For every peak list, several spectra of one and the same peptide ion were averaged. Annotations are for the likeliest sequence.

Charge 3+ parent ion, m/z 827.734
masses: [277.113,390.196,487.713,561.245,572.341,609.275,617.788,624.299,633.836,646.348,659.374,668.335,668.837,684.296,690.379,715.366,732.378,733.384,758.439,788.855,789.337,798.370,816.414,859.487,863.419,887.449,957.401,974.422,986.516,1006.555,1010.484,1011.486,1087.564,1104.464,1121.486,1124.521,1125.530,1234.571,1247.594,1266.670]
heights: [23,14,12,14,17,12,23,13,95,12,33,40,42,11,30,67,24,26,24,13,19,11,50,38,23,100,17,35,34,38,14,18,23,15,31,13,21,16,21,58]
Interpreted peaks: 624.30 = y(11)^2; 715.37 = y(6); 816.41 = y(7); 887.45 = y(8); 957.40 = b(10)-NH3; 974.42 = b(10); 986.52 = y(9); 1087.56 = y(10); 1104.46 = b(11)-NH3; 1121.49 = b(11); 1234.57 = b(12); 1247.59 = y(11)
Proposed peptides:
* AGPNTNGSQFFIC(cam)TVATPWLDGK [good, 90%]
Chemical formula: C111H165N29O34S; Theoretical neutral mass: 2480.1794 Da; Protein's organism: Zea mays; Residues the ladder does not order: A1-F10, P18-K23

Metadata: The material is from Zea mays. Fragmentation used: CID.